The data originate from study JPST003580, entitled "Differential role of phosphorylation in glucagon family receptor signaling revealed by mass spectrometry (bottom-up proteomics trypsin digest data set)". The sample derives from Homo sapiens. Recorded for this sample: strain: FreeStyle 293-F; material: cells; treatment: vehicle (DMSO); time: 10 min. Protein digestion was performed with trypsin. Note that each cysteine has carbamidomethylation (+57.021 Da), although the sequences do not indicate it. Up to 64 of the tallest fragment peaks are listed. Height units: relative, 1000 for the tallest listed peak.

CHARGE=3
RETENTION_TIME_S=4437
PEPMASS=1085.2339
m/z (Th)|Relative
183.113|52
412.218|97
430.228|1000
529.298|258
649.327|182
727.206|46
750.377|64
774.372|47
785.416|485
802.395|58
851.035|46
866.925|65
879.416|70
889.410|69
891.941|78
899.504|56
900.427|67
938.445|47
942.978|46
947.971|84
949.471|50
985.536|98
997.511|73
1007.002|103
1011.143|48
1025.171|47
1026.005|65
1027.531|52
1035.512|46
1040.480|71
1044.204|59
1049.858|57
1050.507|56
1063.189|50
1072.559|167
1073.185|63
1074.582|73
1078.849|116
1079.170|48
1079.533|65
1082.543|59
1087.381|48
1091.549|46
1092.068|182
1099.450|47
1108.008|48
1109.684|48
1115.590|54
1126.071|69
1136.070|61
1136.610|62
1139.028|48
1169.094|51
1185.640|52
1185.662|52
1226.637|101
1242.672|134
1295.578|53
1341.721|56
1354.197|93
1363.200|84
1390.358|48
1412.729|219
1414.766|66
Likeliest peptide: ASLDRPFTNLESAFYSIVGLSSLGAQVPDAK - 90%
Chemical formula: C146H229N37O47; Calculated mass: 3252.6667 Da; Cleavages seen: 10 of 30; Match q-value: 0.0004; Protein match: Dolichyl-diphosphooligosaccharide--protein glycosyltransferase subunit 2 (RPN2, P04844)
Annotated peaks: y4 = 430.228, y5 = 529.298, y8 = 785.416, y10 = 985.536, y11 = 1072.559, y12 = 1185.640, y13 = 1242.672, y14 = 1341.721, b10 = 1115.590, b16 2+ = 900.427, b20 2+ = 1091.549, b26 2+ = 1363.200, b27 2+ = 1412.729, y4-H2O = 412.218, b11-H2O = 1226.637, b17-H2O 2+ = 947.971, b18-H2O 2+ = 997.511, b19-H2O 2+ = 1026.005, b20-H2O 2+ = 1082.543, b21-H2O 2+ = 1126.071, b26-H2O 2+ = 1354.197, p-NH3 3+ = 1079.533